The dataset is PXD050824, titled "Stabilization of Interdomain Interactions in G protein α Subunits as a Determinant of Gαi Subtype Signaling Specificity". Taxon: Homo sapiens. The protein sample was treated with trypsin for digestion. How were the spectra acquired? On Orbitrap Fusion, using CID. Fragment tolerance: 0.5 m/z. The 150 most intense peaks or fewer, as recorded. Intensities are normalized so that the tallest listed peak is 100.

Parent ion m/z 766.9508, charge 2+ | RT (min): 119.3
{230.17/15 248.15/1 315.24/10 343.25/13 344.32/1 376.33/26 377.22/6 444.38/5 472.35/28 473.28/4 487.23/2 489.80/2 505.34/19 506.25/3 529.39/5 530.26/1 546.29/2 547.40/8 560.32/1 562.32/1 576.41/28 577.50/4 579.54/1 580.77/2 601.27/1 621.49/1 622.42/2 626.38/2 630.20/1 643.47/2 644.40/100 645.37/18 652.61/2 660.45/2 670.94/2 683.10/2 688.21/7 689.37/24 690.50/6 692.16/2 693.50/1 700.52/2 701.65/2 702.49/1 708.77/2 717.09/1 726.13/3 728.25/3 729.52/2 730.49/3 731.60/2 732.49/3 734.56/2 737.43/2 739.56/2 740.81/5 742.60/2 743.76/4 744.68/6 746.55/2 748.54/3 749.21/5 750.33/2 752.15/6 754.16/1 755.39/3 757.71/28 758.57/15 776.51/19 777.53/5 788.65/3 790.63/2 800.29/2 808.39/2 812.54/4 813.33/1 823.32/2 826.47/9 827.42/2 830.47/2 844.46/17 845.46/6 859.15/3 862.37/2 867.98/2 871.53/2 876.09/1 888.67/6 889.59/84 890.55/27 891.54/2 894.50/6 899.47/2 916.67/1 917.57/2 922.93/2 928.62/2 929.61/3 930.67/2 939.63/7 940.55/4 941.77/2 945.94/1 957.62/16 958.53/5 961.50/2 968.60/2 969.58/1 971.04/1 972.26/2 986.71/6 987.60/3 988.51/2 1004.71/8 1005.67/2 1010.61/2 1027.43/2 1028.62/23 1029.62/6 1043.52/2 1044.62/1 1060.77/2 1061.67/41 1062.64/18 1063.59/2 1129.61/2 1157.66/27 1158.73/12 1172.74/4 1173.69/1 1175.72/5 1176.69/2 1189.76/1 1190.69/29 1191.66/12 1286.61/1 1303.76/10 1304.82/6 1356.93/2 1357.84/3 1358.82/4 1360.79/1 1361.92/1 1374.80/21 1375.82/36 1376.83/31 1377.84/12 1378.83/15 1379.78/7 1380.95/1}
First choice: (+229.16)-LEGDLSLAEK(+229.16)
Confidence in the match: 0.99
Competing matches: n/a
Mods: a TMT 6/10/11-plex tag on the N-terminus and a TMT 6/10/11-plex tag on K10; Molecular formula: C62[13C]8H119N13[15N]2O22; Theoretical neutral mass: 1531.8863 Da; Error: +0.5 ppm; Matched intensity: 62%; Protein match: Protein AHNAK2 (AHNAK2, Q8IVF2); Organism: Homo sapiens; Measured neutral mass: 1531.887 Da
Marked peaks: 315.24 -> a1+; 343.25 -> b1+; 376.33 -> y1+; 377.22 -> y1+ 13C; 444.38 -> a2+; 472.35 -> b2+; 473.28 -> b2+ 13C; 505.34 -> y2+; 506.25 -> y2+ 13C; 529.39 -> b3+; 530.26 -> b3+ 13C; 576.41 -> y3+; 577.50 -> y3+ 13C; 644.40 -> b4+; 645.37 -> b4+ 13C; 689.37 -> y4+; 690.50 -> y4+ 13C; 729.52 -> a5+; 776.51 -> y5+; 777.53 -> y5+ 13C; 826.47 -> b6-H2O+; 827.42 -> b6-H2O+ 13C; 844.46 -> b6+; 845.46 -> b6+ 13C; 889.59 -> y6+; 890.55 -> y6+ 13C; 929.61 -> a7+; 939.63 -> b7-H2O+; 940.55 -> b7-H2O+ 13C; 957.62 -> b7+; 958.53 -> b7+ 13C; 1004.71 -> y7+; 1005.67 -> y7+ 13C; 1028.62 -> b8+; 1029.62 -> b8+ 13C; 1061.67 -> y8+; 1062.64 -> y8+ 13C; 1157.66 -> b9+; 1158.73 -> b9+ 13C; 1172.74 -> y9-H2O+; 1190.69 -> y9+; 1191.66 -> y9+ 13C